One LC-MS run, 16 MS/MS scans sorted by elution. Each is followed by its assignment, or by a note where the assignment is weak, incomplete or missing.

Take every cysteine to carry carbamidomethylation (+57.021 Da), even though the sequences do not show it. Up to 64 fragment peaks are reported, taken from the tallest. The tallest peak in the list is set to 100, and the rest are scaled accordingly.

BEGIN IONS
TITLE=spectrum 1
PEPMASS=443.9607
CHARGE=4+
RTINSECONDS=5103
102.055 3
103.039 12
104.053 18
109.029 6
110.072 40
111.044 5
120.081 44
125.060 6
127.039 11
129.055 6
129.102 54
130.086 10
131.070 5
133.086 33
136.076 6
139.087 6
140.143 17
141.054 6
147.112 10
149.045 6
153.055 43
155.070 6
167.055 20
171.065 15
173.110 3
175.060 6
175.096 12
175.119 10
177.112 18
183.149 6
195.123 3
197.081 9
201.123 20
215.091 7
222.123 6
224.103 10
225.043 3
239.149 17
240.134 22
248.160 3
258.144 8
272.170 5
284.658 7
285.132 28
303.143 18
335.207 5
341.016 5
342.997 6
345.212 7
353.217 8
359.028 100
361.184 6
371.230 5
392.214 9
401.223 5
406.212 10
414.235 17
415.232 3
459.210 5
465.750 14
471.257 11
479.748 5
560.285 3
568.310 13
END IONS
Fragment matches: 102.055 a1; 104.053 imm(M); 110.072 imm(H); 120.081 imm(F); 129.102 y1-H2O; 130.086 y1-NH3; 147.112 y1; 173.110 y3^2; 177.112 b3-H2O^2; 240.134 b2-H2O; 248.160 y2; 258.144 b2; 284.658 y6-H3PO4^2; 345.212 y3; 353.217 b3-H2O; 371.230 b3; 406.212 b7-H2O^2; 414.235 y4-H3PO4; 459.210 int PSHH; 471.257 y5-H3PO4; 479.748 b8-H2O^2; 568.310 y6-H3PO4
Hits:
1) EKIPSHHFMPGS(ph)PTK (95%)
PTMs: phosphorylation on S12; Theoretical neutral mass: 1771.8117 Da; Bond coverage: 5 of 14; Taxon: Homo sapiens

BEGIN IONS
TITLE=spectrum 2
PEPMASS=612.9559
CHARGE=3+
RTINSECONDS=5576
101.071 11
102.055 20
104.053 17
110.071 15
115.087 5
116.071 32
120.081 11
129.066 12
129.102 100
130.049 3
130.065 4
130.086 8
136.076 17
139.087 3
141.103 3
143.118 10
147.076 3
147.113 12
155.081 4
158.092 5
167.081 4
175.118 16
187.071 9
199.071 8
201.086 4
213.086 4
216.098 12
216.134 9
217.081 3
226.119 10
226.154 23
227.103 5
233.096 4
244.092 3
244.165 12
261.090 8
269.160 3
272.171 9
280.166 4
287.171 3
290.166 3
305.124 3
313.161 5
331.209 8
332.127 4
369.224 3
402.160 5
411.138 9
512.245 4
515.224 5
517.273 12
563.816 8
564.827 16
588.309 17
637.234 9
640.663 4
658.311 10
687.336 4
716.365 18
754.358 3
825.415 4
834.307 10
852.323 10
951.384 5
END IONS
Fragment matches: 102.055 imm(E); 158.092 y1-NH3; 175.118 y1; 216.134 b2; 269.160 b3-H2O; 287.171 b3; 331.209 y3; 517.273 y5; 588.309 y6; 716.365 y8
Hits:
1) SKAPGS(ph)PLSSEGAAGEGVR (50%)
2) SKAPGSPLS(ph)SEGAAGEGVR (25%)
3) SKAPGSPLSS(ph)EGAAGEGVR (15%)
Taxon: Homo sapiens

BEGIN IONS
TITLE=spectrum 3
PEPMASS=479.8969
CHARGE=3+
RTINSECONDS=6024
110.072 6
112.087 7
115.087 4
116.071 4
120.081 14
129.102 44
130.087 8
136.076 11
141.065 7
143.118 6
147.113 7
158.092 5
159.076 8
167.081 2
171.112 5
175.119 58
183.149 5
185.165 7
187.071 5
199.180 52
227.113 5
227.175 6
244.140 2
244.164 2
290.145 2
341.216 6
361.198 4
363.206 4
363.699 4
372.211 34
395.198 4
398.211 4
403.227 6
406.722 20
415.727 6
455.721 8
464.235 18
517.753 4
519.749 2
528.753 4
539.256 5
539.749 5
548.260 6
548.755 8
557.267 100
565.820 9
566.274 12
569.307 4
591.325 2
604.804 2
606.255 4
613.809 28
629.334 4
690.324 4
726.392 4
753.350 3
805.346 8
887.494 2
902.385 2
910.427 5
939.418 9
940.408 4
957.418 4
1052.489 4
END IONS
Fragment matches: 112.087 imm(R-NH3); 143.118 int IG-CO; 158.092 y1-NH3; 159.076 int GE-CO; 171.112 int IG; 175.119 y1; 187.071 int GE; 199.180 a2; 227.175 b2; 244.140 int SR; 290.145 y2; 363.206 y6-H2O^2; 363.699 y6-NH3^2; 372.211 y6^2; 403.227 y3; 406.722 y7-H3PO4^2; 464.235 y8-H3PO4^2; 528.753 y9-H3PO4^2; 557.267 y10-H3PO4^2; 569.307 int PSRLD; 606.255 y10^2; 613.809 y11-H3PO4^2; 629.334 y5-NH3; 726.392 y6-NH3
Hits:
1) IIGEDS(ph)PSRLDR (99%)
PTMs: phosphorylation on S6; Theoretical neutral mass: 1436.6661 Da; Bond coverage: 5 of 11; Taxon: Homo sapiens

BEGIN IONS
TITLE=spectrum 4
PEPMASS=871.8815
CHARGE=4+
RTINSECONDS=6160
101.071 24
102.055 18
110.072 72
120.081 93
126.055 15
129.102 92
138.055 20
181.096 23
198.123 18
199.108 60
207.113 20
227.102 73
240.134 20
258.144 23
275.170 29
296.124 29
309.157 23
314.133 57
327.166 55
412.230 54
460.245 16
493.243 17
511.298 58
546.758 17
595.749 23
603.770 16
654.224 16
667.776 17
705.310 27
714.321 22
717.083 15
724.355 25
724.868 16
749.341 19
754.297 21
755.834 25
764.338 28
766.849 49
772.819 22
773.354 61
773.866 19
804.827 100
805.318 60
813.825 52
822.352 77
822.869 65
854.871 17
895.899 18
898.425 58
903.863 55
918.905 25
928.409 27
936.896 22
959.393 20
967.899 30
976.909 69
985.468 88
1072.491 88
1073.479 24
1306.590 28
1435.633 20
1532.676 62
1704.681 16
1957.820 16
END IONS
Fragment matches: 101.071 imm(Q); 102.055 imm(E); 110.072 imm(H); 120.081 imm(F); 129.102 y1-H2O; 181.096 int TP-H2O; 199.108 int TP; 227.102 int PE; 258.144 y2-NH3; 275.170 y2; 296.124 int PES-H2O; 309.157 int PTQ-H2O; 314.133 int PES; 327.166 int PTQ; 412.230 y3; 493.243 y9^2; 511.298 y4; 546.758 b10-H3PO4^2; 595.749 b10^2; 654.224 b5; 714.321 b7-H3PO4; 754.297 b13-H2O^2; 766.849 y14^2; 804.827 b14-H2O^2; 805.318 b14-NH3^2; 813.825 b14^2; 898.425 y8; 903.863 b16-H2O^2; 967.899 b17-H2O^2; 976.909 b17^2; 985.468 y9; 1072.491 y10; 1306.590 y12; 1435.633 y13; 1532.676 y14
Hits:
1) RTNS(ph)DSALHQSTM(ox)TPTQPESFSSGSQDVHQK (45%)
2) RT(ph)NSDSALHQSTM(ox)TPTQPESFSSGSQDVHQK (35%)
3) RTNSDS(ph)ALHQSTM(ox)TPTQPESFSSGSQDVHQK (10%)
Taxon: Homo sapiens

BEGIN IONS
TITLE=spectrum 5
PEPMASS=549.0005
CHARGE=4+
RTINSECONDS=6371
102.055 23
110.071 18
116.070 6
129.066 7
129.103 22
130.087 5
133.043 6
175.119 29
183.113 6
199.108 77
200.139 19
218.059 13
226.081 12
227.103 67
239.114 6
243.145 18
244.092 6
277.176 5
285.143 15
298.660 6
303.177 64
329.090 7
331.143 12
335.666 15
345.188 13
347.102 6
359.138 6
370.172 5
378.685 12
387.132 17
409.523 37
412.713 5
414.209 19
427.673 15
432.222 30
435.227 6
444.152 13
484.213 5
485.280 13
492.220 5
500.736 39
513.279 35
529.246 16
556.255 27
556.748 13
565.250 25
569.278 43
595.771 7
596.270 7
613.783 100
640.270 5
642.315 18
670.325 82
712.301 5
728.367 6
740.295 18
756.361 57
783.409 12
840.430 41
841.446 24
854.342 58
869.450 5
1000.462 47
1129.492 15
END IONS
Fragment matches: 102.055 imm(E); 110.071 imm(H); 133.043 imm(C(cam)); 175.119 y1; 199.108 int PE-CO; 218.059 int CG; 226.081 int EN-H2O; 227.103 int PE; 239.114 int TH; 244.092 int EN; 285.143 y4^2; 303.177 y2; 329.090 int ECG-H2O; 331.143 int CGI; 335.666 y5^2; 345.188 b3; 347.102 int ECG; 378.685 b7-H3PO4^2; 387.132 int PEC; 409.523 y10^3; 414.209 b4-H3PO4; 427.673 b7^2; 432.222 y3; 435.227 b8-H3PO4^2; 444.152 int PECG; 484.213 b8^2; 492.220 y8-NH3^2; 500.736 y8^2; 513.279 b5-H3PO4; 556.255 y9-H2O^2; 556.748 y9-NH3^2; 565.250 y9^2; 569.278 y4; 613.783 y10^2; 642.315 b6-H3PO4; 670.325 y5; 712.301 a6; 740.295 b6; 756.361 b7-H3PO4; 783.409 y6; 840.430 y7; 854.342 b7; 869.450 b8-H3PO4; 1000.462 y8
Hits:
1) STRS(ph)VENLPECGITHEQR (85%)
2) S(ph)TRSVENLPECGITHEQR (10%)
PTMs: phosphorylation on S4; Theoretical neutral mass: 2191.9681 Da; Bond coverage: 13 of 17; Taxon: Homo sapiens

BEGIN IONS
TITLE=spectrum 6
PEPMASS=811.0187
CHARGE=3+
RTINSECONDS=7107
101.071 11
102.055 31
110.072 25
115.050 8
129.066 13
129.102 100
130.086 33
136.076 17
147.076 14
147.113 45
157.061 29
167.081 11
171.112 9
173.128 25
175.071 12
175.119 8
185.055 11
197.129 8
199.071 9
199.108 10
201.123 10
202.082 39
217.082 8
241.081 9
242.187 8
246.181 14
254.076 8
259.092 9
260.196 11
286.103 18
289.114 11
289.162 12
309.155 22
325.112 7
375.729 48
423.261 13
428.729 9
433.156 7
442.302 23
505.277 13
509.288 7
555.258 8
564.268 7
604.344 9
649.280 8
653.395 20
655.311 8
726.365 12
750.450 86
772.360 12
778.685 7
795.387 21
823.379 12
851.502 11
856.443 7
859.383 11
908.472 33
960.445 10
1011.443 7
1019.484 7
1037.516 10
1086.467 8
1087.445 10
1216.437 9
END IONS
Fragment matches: 101.071 imm(Q); 102.055 imm(E); 129.102 y1-H2O; 130.086 y1-NH3; 136.076 imm(Y); 147.113 y1; 242.187 b2; 260.196 y2; 423.261 y3; 428.729 b7^2; 564.268 b10-H3PO4^2; 726.365 y6; 795.387 y7-H3PO4; 856.443 b7; 908.472 y8-H3PO4; 1037.516 y9-H3PO4
Hits:
1) LKKDNQESS(ph)DAELS(ph)SSEYIK (50%)
2) LKKDNQES(ph)SDAELS(ph)SSEYIK (45%)
Taxon: Homo sapiens

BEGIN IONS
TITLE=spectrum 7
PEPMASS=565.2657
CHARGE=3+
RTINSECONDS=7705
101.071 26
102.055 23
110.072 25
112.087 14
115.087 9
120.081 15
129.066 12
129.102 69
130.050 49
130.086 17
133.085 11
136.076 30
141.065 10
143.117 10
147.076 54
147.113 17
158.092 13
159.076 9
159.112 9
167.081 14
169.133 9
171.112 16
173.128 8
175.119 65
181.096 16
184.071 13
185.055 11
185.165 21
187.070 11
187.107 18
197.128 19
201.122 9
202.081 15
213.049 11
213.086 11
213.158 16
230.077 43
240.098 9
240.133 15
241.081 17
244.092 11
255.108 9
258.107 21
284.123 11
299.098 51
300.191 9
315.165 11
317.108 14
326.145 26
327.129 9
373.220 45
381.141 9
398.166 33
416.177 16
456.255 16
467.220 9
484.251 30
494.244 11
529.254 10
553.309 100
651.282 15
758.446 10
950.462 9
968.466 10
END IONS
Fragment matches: 101.071 imm(Q); 112.087 imm(R-NH3); 158.092 y1-NH3; 175.119 y1; 202.081 a2; 213.049 b2-NH3; 230.077 b2; 299.098 b3-H2O; 300.191 int SVI; 317.108 b3; 326.145 y5^2; 373.220 y3; 398.166 b4-H2O; 416.177 b4; 456.255 y4-H3PO4; 529.254 b5; 553.309 y5-H3PO4; 651.282 y5; 968.466 y9-H3PO4
Hits:
1) NDSVIVADQTPT(ph)PTR (99%)
PTMs: phosphorylation on T12; Theoretical neutral mass: 1692.7720 Da; Bond coverage: 7 of 14; Taxon: Homo sapiens

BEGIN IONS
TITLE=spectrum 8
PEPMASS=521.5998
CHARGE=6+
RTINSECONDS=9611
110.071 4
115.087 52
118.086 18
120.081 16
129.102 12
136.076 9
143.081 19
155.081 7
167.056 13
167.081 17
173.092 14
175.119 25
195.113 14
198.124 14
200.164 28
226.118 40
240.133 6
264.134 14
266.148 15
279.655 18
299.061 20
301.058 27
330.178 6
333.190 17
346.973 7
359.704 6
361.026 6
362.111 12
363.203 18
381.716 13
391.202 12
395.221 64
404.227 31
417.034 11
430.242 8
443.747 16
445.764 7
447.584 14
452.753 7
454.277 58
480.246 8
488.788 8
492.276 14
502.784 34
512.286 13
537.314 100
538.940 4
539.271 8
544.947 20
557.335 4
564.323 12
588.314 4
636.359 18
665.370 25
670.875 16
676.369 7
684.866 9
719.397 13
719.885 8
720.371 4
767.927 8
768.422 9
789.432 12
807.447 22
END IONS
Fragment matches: 115.087 a2; 143.081 b2; 155.081 int AT-H2O; 173.092 int AT; 175.119 y1; 195.113 int PP; 226.118 b3-H2O; 266.148 int PPA; 359.704 b8-H2O^2; 362.111 int PPS(ph); 363.203 int PPAP; 391.202 y10^3; 395.221 b9-H2O^2; 404.227 b9^2; 443.747 b10-H2O^2; 445.764 y8-NH3^2; 452.753 b10^2; 454.277 y8^2; 488.788 y9-H3PO4^2; 492.276 b11-H2O^2; 537.314 y10-H3PO4^2; 557.335 y5; 588.314 int PPPAPQ; 636.359 y12-H3PO4^2; 789.432 b9-H2O; 807.447 b9
Hits:
1) AATAARPPAPPPAPQPPS(ph)PTPS(ph)PPRPTLAR (75%)
2) AATAARPPAPPPAPQPPSPT(ph)PS(ph)PPRPTLAR (5%)
3) other (20%)
Taxon: Homo sapiens

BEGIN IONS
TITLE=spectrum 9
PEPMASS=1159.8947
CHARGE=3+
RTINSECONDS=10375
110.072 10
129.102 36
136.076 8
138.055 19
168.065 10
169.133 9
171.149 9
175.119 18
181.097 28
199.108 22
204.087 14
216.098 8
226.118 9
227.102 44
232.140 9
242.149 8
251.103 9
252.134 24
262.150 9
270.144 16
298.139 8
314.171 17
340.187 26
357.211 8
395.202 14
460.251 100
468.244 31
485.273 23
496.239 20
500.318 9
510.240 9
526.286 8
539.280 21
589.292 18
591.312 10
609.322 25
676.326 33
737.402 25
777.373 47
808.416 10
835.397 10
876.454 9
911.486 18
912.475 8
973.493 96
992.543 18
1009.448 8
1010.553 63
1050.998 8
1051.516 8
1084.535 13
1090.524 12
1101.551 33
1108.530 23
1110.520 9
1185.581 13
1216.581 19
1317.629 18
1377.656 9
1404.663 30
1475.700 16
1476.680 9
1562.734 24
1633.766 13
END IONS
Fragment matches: 175.119 y1; 181.097 int PT-H2O; 199.108 int PT; 226.118 int QP; 227.102 int PE; 242.149 int LQ; 252.134 int PTA-H2O; 262.150 y2; 270.144 int PTA; 298.139 int APE; 340.187 int PEL; 460.251 y4; 468.244 int PELQ; 485.273 b5-H3PO4; 496.239 int PTAPE; 526.286 int PETVV; 539.280 int PELQA; 589.292 y5; 609.322 int PTAPEL; 676.326 y6; 777.373 y7; 876.454 y8; 911.486 b9-H3PO4; 973.493 y9; 1009.448 b9; 1010.553 b10-H3PO4; 1050.998 y20^2; 1084.535 y10-NH3; 1090.524 b10-H2O; 1101.551 y10; 1108.530 b10; 1185.581 y23^2; 1216.581 y11; 1317.629 y12; 1377.656 b13; 1404.663 y13; 1475.700 y14; 1562.734 y15; 1633.766 y16
Hits:
1) SSVKT(ph)PETVVPTAPELQASASTDQPVTSEPTSR (60%)
2) SS(ph)VKTPETVVPTAPELQASASTDQPVTSEPTSR (20%)
3) S(ph)SVKTPETVVPTAPELQASASTDQPVTSEPTSR (15%)
Taxon: Homo sapiens

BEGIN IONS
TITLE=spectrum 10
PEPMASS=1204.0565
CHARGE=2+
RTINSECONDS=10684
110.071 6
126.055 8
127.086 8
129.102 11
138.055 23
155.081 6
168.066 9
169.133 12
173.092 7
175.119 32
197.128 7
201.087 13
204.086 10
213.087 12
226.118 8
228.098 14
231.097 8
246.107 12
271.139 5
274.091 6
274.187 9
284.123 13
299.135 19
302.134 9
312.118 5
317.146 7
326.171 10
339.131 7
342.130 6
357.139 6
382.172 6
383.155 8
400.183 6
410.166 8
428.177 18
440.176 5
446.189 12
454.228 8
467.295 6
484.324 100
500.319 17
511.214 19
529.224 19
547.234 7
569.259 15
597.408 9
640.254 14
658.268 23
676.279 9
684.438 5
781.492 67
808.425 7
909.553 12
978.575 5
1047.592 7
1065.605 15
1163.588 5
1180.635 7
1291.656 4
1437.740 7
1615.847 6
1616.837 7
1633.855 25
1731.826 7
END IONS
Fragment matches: 155.081 int TA-H2O; 169.133 int PV-CO; 173.092 int TA; 175.119 y1; 197.128 int PV; 201.087 int AE; 213.087 int ET-H2O; 226.118 int QP; 228.098 b3-H2O; 231.097 int ET; 246.107 b3; 274.187 y2; 284.123 int TAE-H2O; 299.135 b4-H2O; 302.134 int TAE; 317.146 b4; 326.171 int EPV; 428.177 b5-H2O; 446.189 b5; 454.228 int PVEQ; 467.295 y4-NH3; 484.324 y4; 529.224 b6-H2O; 547.234 b6; 569.259 int PVEQD; 597.408 y5; 658.268 b7-H2O; 676.279 b7; 684.438 y6; 781.492 y7; 909.553 y8; 978.575 y9-H3PO4; 1065.605 y10-H3PO4; 1163.588 y10; 1180.635 y11-H3PO4; 1437.740 y13-H3PO4; 1633.855 y15-H3PO4; 1731.826 y15
Hits:
1) SGTAETEPVEQDSS(ph)QPSLPLVR (85%)
2) SGTAETEPVEQDS(ph)SQPSLPLVR (10%)
PTMs: phosphorylation on S14; Theoretical neutral mass: 2406.0952 Da; Bond coverage: 13 of 21; Taxon: Homo sapiens

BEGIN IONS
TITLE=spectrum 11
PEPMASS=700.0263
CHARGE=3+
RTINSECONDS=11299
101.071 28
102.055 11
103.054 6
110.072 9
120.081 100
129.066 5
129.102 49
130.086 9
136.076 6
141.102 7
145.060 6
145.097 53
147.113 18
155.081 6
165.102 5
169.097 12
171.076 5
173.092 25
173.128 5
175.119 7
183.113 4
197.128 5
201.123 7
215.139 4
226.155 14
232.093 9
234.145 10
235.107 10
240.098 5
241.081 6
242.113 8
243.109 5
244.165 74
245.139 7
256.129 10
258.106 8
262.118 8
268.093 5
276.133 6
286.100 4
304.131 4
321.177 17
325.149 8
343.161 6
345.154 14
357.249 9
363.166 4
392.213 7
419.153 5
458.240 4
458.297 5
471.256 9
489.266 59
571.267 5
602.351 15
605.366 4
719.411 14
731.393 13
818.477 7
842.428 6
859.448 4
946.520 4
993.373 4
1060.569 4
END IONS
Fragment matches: 101.071 imm(Q); 120.081 imm(F); 129.102 y1-H2O; 130.086 y1-NH3; 145.097 a2; 147.113 y1; 155.081 b2-H2O; 173.092 b2; 197.128 int TL-H2O; 215.139 int TL; 226.155 y2-H2O; 242.113 b3-H3PO4; 243.109 int NQ; 244.165 y2; 262.118 int NF; 343.161 b4-H3PO4; 345.154 int NFT-H2O; 357.249 y3; 363.166 int NFT; 458.297 y4; 571.267 b6-H3PO4; 605.366 y5; 719.411 y6; 818.477 y7; 1060.569 y9
Hits:
1) TAS(ph)TDLKQLNQVNFTLPK (80%)
2) TAST(ph)DLKQLNQVNFTLPK (15%)
Taxon: Homo sapiens

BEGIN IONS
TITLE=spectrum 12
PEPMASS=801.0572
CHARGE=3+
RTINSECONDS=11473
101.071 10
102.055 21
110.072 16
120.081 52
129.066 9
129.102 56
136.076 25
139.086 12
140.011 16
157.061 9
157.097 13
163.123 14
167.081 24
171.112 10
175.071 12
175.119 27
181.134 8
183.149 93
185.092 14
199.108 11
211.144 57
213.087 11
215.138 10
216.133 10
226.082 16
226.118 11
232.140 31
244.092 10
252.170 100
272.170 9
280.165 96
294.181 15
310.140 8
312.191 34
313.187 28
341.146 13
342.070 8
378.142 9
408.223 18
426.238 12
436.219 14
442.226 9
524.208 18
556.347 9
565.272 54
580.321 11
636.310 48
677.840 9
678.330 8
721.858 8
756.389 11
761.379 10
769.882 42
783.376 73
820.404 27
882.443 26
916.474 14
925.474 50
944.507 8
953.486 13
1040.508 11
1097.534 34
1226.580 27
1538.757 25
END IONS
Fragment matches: 101.071 int AG-CO; 102.055 imm(E); 120.081 imm(F); 129.066 int AG; 157.061 b2-H2O; 157.097 int PS-CO; 167.081 int PS-H2O; 171.112 int AV; 175.071 b2; 175.119 y1; 183.149 int PI-CO; 185.092 int PS; 199.108 int TP; 211.144 int PI; 215.138 int LT; 216.133 int SK; 232.140 y2; 244.092 b3-H3PO4; 294.181 int PLT-H2O; 312.191 int PLT; 313.187 int PSK; 341.146 b4-H3PO4; 342.070 b3; 378.142 int S(ph)PI; 442.226 int PSKE; 565.272 y5; 636.310 y6; 677.840 y13^2; 769.882 y15^2; 783.376 y7; 820.404 y16^2; 882.443 y8; 916.474 y18-H2O^2; 925.474 y18^2; 953.486 y9; 1040.508 y10; 1097.534 y11; 1226.580 y12; 1538.757 y15
Hits:
1) SSS(ph)PIPLTPSKEGSAVFAGFEGR (90%)
PTMs: phosphorylation on S3; Theoretical neutral mass: 2400.1363 Da; Bond coverage: 16 of 22; Taxon: Homo sapiens

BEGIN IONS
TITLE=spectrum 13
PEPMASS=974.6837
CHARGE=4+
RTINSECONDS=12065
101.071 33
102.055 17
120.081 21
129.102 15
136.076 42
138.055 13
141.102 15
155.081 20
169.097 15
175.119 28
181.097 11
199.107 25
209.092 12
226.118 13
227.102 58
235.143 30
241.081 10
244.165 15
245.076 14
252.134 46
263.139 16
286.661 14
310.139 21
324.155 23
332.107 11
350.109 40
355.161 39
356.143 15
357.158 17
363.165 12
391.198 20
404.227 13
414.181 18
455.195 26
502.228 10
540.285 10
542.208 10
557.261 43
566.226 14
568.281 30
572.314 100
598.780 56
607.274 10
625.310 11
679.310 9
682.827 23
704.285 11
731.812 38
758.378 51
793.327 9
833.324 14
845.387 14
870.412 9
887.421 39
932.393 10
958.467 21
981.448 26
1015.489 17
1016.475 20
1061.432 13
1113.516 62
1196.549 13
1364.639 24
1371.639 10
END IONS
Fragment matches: 101.071 imm(Q); 102.055 imm(E); 120.081 imm(F); 136.076 imm(Y); 141.102 int PA-CO; 155.081 int GP; 169.097 int PA; 175.119 y1; 199.107 int EP-CO; 209.092 int EP-H2O; 227.102 int EP; 235.143 a2; 245.076 int DE; 263.139 b2; 286.661 y5^2; 324.155 int EPP; 332.107 int SDE; 350.109 int PAT(ph); 355.161 int PEQ; 356.143 int PEE; 363.165 int QFS; 404.227 y3; 455.195 int PPEM; 502.228 int PEQF; 542.208 int PEEGE; 557.261 y10^2; 568.281 b5-H2O; 572.314 y5; 598.780 y11-H3PO4^2; 682.827 y13-H3PO4^2; 704.285 int PEQFSD; 731.812 y13^2; 758.378 y7; 887.421 y8; 1016.475 b9; 1196.549 y11-H3PO4; 1364.639 y13-H3PO4
Hits:
1) YVEPPEMIGPM(ox)LPEQFSDEVEPAT(ph)PEEGEPATQR (45%)
2) YVEPPEM(ox)IGPMLPEQFSDEVEPAT(ph)PEEGEPATQR (45%)
Taxon: Homo sapiens

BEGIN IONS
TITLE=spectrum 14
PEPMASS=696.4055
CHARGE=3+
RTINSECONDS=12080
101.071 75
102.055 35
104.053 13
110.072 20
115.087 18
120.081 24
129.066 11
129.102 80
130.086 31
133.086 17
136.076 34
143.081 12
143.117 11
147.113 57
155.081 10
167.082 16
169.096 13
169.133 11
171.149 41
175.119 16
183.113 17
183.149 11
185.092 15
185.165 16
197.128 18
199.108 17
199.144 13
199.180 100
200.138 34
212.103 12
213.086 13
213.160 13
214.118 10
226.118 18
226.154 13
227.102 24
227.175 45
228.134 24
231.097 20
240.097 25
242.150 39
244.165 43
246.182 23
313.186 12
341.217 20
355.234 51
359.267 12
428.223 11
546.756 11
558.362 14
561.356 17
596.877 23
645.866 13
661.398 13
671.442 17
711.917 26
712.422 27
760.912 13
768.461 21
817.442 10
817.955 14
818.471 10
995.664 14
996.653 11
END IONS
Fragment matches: 101.071 imm(Q); 102.055 imm(E); 129.102 y1-H2O; 130.086 y1-NH3; 147.113 y1; 199.180 a2; 227.175 b2; 244.165 y4^2; 246.182 y2; 313.186 int LAQ; 341.217 int LQV; 355.234 b3; 359.267 y3; 558.362 y5; 561.356 y11-H3PO4^2; 596.877 y12-H3PO4^2; 645.866 y12^2; 661.398 y13-H3PO4^2; 671.442 y6; 711.917 y14-H3PO4^2; 712.422 y14-H3PO4^2 iso1; 760.912 y14^2; 768.461 y15-H3PO4^2; 817.442 y15^2; 995.664 y9
Hits:
1) ILQVLTEAGS(ph)PVKLAQLVK (90%)
PTMs: phosphorylation on S10; Theoretical neutral mass: 2086.1803 Da; Bond coverage: 12 of 18; Taxon: Homo sapiens

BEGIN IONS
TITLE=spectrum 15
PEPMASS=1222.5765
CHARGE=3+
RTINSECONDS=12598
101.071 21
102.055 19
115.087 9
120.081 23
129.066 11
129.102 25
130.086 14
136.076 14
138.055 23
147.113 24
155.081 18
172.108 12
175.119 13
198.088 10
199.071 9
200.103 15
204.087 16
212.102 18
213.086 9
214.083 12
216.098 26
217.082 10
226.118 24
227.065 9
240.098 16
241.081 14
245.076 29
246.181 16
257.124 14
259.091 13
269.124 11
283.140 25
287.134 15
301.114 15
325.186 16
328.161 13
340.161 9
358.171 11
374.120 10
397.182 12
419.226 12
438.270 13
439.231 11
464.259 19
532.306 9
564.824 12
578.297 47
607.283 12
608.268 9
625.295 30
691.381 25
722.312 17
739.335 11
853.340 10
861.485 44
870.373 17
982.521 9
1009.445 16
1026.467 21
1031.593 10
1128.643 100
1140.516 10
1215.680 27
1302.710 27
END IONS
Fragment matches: 101.071 imm(Q); 129.102 y1-H2O; 130.086 y1-NH3; 147.113 y1; 155.081 int GP; 172.108 int QA-CO; 198.088 int SQ-H2O; 200.103 int QA; 212.102 int PN; 214.083 b3-H2O; 216.098 int SQ; 246.181 y2; 257.124 int QQ; 269.124 int GGPG; 283.140 int PGQ; 287.134 int ASQ; 301.114 b4-H3PO4; 325.186 int PNL; 328.161 int QAQ; 340.161 int GPGQ; 358.171 int ASQA; 438.270 int PGLGL; 439.231 int PNLN; 464.259 y4; 564.824 y11^2; 578.297 y5; 625.295 b7-H3PO4; 691.381 y6; 739.335 b8-H3PO4; 861.485 y8; 870.373 b9-H3PO4; 1026.467 b11-H3PO4; 1031.593 y10; 1128.643 y11; 1140.516 b13-H3PO4; 1215.680 y12; 1302.710 y13
Hits:
1) SGSS(ph)PNLNMGVGGPGQVMASQAQQSSPGLGLINSMVK (50%)
2) SGS(ph)SPNLNMGVGGPGQVMASQAQQSSPGLGLINSMVK (25%)
3) S(ph)GSSPNLNMGVGGPGQVMASQAQQSSPGLGLINSMVK (15%)
Taxon: Homo sapiens

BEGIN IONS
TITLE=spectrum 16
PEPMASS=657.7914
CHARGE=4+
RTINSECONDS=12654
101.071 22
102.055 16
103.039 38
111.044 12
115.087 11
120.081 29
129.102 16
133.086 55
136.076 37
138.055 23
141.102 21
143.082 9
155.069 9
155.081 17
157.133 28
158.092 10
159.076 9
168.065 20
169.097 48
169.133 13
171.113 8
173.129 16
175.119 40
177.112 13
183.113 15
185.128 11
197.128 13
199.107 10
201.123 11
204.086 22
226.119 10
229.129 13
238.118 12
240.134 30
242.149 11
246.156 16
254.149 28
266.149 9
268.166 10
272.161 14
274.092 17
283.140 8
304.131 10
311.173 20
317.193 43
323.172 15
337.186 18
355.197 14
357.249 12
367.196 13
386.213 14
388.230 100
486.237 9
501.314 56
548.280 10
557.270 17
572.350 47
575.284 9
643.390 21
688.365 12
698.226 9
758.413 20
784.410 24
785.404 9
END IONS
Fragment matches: 101.071 imm(Q); 102.055 imm(E); 136.076 imm(Y); 158.092 y1-NH3; 173.129 a2; 175.119 y1; 183.113 b2-H2O; 201.123 b2; 229.129 y2-NH3; 246.156 y2; 254.149 b3-H2O; 272.161 b3; 304.131 int TMA; 317.193 y3; 388.230 y4; 501.314 y5; 572.350 y6; 643.390 y7; 688.365 b7; 758.413 y8
Hits:
1) LSAITMALQYGS(ph)ES(ph)EEDAALAAAR (50%)
2) LSAITMALQY(ph)GSES(ph)EEDAALAAAR (15%)
3) LSAITMALQY(ph)GS(ph)ESEEDAALAAAR (10%)
4) LSAIT(ph)MALQYGSES(ph)EEDAALAAAR (5%)
5) other (20%)
Taxon: Homo sapiens

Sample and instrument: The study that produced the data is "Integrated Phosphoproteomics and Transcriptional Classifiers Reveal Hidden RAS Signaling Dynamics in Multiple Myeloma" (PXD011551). Taxonomy: Homo sapiens. Phosphoproteomics of human multiple myeloma cell lines to study RAS-related signaling. Here two lines, MM.1S and AMO-1, are profiled in three biological replicates each, label-free. Conditions of this sample: health: multiple myeloma; strain: AMO-1; extract: phosphopeptide enrichment (Fe3+-IMAC). For digestion, trypsin was used. Fragmentation by HCD; spectra measured on Q Exactive Plus.